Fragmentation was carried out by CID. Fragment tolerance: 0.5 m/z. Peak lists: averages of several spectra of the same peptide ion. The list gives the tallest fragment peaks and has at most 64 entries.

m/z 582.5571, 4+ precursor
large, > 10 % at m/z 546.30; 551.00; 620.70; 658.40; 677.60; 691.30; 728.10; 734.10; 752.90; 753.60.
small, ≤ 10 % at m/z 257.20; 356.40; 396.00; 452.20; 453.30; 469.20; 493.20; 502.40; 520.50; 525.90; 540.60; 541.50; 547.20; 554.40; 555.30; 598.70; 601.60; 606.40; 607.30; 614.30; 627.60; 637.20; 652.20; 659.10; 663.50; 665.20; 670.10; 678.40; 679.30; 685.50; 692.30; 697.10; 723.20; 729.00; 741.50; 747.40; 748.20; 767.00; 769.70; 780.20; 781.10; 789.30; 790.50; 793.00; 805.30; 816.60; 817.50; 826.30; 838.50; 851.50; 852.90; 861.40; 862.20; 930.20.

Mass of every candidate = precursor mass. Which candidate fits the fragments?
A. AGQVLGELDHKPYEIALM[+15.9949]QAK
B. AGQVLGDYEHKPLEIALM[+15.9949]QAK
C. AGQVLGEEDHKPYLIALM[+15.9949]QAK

AGQVLGELDHKPYEIALM[+15.9949]QAK, choice A. b and y ions matched to peaks: 25 for A, 21 for B and 22 for C.

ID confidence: 0.99
Ion assignments:
257.20 b3
469.20 b5
493.20 y4
551.00 b15+++
606.40 y5
607.30 y5 iso1
620.70 y16+++
658.40 y17+++
677.60 y6
678.40 y6 iso1
691.30 y18+++
728.10 b20+++ or y19-H2O+++
734.10 y19+++
752.90 y20+++
790.50 y7
930.20 y16++